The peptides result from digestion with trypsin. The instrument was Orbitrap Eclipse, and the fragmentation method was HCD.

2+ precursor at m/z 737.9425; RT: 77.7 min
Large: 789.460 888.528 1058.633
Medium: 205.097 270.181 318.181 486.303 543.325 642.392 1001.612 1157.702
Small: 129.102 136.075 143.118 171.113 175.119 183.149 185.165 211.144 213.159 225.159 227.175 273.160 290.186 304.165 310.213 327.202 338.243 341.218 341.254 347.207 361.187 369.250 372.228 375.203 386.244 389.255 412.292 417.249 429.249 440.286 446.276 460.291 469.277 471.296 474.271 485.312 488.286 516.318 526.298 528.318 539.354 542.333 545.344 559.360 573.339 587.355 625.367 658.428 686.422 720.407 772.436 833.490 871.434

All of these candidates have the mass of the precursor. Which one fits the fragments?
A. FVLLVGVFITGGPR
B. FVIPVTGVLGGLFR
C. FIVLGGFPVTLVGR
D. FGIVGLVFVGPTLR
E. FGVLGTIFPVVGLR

D = FGIVGLVFVGPTLR. Ion matches (b and y): 1 for A, 1 for B, 4 for C, 17 for D and 7 for E.

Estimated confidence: 0.99
Annotated peaks: 143.12 = int GI-CO, 171.11 = int GI, 175.12 = y1, 185.17 = int IV-CO, 205.10 = b2, 213.16 = int IV, 270.18 = int GIV, 290.19 = a3, 304.17 = int FVG, 318.18 = b3, 327.20 = int GIVG, 369.25 = int VGLV, 372.23 = y3-NH3, 389.26 = y3, 417.25 = b4, 446.28 = a5, 469.28 = y4-NH3, 474.27 = b5, 486.30 = y4, 526.30 = y5-NH3, 543.33 = y5, 559.36 = a6, 587.36 = b6, 625.37 = y6-NH3, 642.39 = y6, 658.43 = a7, 686.42 = b7, 772.44 = y7-NH3, 789.46 = y7, 833.49 = b8, 888.53 = y8, 1001.61 = y9, 1058.63 = y10, 1157.70 = y11